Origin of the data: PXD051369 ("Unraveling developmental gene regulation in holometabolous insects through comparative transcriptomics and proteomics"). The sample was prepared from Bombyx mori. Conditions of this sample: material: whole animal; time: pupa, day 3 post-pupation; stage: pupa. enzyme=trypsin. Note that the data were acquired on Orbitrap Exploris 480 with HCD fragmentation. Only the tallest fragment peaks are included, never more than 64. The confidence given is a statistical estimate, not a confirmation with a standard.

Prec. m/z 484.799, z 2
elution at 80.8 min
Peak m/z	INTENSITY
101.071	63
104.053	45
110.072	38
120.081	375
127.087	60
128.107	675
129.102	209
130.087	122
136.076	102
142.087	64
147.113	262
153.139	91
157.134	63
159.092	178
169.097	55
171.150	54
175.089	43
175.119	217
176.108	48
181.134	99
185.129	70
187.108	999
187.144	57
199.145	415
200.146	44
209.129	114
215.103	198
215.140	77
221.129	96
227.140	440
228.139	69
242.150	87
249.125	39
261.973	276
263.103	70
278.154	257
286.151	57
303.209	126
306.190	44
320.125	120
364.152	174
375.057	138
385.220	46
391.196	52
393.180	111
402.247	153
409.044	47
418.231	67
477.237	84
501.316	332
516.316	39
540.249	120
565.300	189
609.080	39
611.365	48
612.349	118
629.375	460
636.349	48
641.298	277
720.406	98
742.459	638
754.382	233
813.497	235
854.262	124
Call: [Acetyl]-LALQVVQR (good)
Bond coverage: 6 of 7 | Neutral mass: 967.583 Da | Order not shown by the fragments: V6-Q7
Ions assigned: 175.119 [y1]; 402.247 [y3]; 501.316 [y4]; 629.375 [y5]; 742.459 [y6]; 813.497 [y7]; 227.140 [b2]; 286.151 [y2-NH3]; 385.220 [y3-NH3]; 612.349 [y5-NH3]; 209.129 [b2-H2O]; 128.107 [a1]; 199.145 [a2]; 101.071 [imm(Q)]; 200.146 [a2 13C]